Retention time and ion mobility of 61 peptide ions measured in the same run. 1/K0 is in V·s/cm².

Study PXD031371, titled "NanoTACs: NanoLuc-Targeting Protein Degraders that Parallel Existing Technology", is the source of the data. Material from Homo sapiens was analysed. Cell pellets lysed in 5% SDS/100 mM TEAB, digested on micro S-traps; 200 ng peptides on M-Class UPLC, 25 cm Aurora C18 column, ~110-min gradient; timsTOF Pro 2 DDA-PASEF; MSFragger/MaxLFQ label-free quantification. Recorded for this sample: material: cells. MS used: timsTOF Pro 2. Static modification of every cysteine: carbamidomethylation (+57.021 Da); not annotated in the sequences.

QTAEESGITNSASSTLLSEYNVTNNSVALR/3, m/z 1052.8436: 95.1 min, 1/K0 1.142
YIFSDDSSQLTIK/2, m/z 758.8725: 82.5 min, 1/K0 0.996
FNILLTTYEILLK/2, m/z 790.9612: 116.7 min, 1/K0 1.058
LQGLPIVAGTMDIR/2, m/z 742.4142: 94.4 min, 1/K0 1.005
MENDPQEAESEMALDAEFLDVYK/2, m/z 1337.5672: 106.0 min, 1/K0 1.316
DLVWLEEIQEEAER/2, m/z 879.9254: 108.1 min, 1/K0 1.080
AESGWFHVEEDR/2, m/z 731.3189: 61.0 min, 1/K0 0.963
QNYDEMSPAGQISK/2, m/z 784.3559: 54.5 min, 1/K0 0.988
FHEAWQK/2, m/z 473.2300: 35.1 min, 1/K0 0.791
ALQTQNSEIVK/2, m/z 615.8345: 40.8 min, 1/K0 0.903
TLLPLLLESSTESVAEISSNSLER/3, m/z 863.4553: 112.4 min, 1/K0 1.061
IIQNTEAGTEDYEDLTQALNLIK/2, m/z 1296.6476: 107.2 min, 1/K0 1.316
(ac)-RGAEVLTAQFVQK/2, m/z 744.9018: 72.6 min, 1/K0 0.992
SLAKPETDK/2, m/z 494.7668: 11.5 min, 1/K0 0.832
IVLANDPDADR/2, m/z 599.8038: 47.6 min, 1/K0 0.905
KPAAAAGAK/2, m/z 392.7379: 6.3 min, 1/K0 0.734
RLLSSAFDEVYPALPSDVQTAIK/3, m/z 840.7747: 99.3 min, 1/K0 0.948
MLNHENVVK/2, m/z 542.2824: 33.7 min, 1/K0 0.873
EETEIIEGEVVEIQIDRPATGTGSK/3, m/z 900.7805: 88.0 min, 1/K0 0.987
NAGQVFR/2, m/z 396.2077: 38.3 min, 1/K0 0.735
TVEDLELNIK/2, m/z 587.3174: 69.1 min, 1/K0 0.890
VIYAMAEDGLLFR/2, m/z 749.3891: 97.9 min, 1/K0 0.998
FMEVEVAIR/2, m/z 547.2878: 77.4 min, 1/K0 0.850
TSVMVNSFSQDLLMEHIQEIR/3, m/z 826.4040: 99.7 min, 1/K0 1.018
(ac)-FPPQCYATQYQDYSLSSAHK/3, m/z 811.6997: 60.0 min, 1/K0 0.937
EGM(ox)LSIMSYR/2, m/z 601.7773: 59.6 min, 1/K0 0.916
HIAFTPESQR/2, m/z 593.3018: 39.5 min, 1/K0 0.869
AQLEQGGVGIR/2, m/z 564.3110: 46.2 min, 1/K0 0.870
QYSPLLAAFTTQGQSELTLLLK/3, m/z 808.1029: 115.1 min, 1/K0 0.929
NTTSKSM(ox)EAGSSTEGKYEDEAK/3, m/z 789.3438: 36.0 min, 1/K0 0.957
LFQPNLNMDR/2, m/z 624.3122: 70.8 min, 1/K0 0.899
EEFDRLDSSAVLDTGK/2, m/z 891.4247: 71.7 min, 1/K0 1.064
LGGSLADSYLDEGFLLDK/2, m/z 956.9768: 103.3 min, 1/K0 1.128
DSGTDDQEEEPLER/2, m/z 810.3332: 45.8 min, 1/K0 0.974
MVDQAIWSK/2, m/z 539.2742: 59.1 min, 1/K0 0.826
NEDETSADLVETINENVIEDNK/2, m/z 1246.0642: 94.5 min, 1/K0 1.247
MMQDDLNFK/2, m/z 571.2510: 62.7 min, 1/K0 0.877
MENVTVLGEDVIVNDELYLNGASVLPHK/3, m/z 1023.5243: 109.6 min, 1/K0 1.117
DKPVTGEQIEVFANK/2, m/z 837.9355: 63.3 min, 1/K0 1.039
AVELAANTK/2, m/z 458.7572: 34.5 min, 1/K0 0.791
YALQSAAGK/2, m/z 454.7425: 36.5 min, 1/K0 0.776
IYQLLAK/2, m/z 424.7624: 55.8 min, 1/K0 0.770
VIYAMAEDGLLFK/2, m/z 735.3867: 96.8 min, 1/K0 0.998
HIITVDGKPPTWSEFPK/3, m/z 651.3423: 76.5 min, 1/K0 0.891
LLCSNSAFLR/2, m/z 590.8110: 65.4 min, 1/K0 0.884
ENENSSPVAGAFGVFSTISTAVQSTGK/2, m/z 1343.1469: 111.0 min, 1/K0 1.340
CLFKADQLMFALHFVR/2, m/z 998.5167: 98.3 min, 1/K0 1.131
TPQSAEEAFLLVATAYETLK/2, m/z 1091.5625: 114.7 min, 1/K0 1.225
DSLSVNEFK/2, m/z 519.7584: 60.1 min, 1/K0 0.822
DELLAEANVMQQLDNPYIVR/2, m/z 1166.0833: 106.8 min, 1/K0 1.240
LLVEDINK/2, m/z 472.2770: 56.1 min, 1/K0 0.811
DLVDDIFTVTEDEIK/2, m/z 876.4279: 113.6 min, 1/K0 1.062
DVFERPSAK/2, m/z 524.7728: 38.8 min, 1/K0 0.810
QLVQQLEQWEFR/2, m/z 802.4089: 96.2 min, 1/K0 1.017
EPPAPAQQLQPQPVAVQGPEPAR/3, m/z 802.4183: 70.4 min, 1/K0 0.993
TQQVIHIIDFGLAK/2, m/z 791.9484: 89.5 min, 1/K0 1.058
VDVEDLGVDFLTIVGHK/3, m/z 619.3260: 110.0 min, 1/K0 0.872
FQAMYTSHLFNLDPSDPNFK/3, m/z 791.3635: 95.7 min, 1/K0 0.880
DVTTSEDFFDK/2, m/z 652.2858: 72.3 min, 1/K0 0.907
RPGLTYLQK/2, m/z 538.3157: 42.3 min, 1/K0 0.839
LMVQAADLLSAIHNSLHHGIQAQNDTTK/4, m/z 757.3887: 97.1 min, 1/K0 0.945